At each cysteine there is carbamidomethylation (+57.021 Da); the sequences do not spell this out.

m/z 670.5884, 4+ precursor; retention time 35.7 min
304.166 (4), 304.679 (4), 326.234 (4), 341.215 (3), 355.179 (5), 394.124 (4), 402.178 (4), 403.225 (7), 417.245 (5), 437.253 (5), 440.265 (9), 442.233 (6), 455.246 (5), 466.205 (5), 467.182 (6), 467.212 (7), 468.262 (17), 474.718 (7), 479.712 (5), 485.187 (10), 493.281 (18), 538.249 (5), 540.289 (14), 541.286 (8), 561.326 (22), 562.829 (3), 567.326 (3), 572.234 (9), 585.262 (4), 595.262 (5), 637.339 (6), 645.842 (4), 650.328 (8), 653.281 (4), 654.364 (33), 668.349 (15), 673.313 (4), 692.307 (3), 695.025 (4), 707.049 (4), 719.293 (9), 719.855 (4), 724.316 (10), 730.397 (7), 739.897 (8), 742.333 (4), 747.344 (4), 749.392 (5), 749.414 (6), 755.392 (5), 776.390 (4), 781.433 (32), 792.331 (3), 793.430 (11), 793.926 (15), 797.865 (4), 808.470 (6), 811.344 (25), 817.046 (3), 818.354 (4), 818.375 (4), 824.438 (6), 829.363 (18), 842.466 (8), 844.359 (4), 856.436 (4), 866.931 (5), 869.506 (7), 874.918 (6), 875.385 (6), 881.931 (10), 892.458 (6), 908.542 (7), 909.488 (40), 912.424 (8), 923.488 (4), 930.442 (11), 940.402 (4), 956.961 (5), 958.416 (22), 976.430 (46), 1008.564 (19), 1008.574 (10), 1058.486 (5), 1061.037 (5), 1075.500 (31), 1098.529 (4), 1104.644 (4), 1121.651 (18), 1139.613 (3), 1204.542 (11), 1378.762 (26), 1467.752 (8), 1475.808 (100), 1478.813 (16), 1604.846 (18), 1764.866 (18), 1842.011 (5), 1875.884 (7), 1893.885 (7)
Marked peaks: [(304.166, "y2"), (355.179, "int. PAW"), (403.225, "y3"), (455.246, "y7++"), (467.212, "b4-NH3"), (468.262, "int. PAWL"), (479.712, "b8-H2O++"), (485.187, "int. PEEE"), (538.249, "b9++"), (540.289, "y4"), (561.326, "y9++"), (567.326, "int. PAWLV"), (595.262, "b5-H2O"), (645.842, "y10-NH3++"), (650.328, "y5-H2O"), (654.364, "y10++"), (668.349, "y5"), (719.293, "int. PEEESF"), (724.316, "b6-H2O"), (742.333, "b6"), (781.433, "y6"), (793.926, "y13-H2O++"), (811.344, "b7-H2O"), (829.363, "b7"), (892.458, "y7-NH3"), (909.488, "y7"), (958.416, "b8-H2O"), (976.430, "b8"), (1008.564, "y8"), (1058.486, "b9-NH3"), (1075.500, "b9"), (1121.651, "y9"), (1204.542, "b10"), (1378.762, "y11"), (1475.808, "y12"), (1604.846, "y13")]
Interpretation: EKPEEESFVEPAWLVQLQHVER
Match confidence: very strong, 99%
Other possibilities: nothing close
Modifications: none; Matched intensity: 62%; Cleavages seen: 15 of 21; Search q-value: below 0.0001; Organism: Mus musculus; Measured neutral mass: 2678.324 Da

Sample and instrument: The specimen is from Mus musculus. The proteins underwent trypsin digestion. Instrument = Q Exactive HF; fragmentation = CID.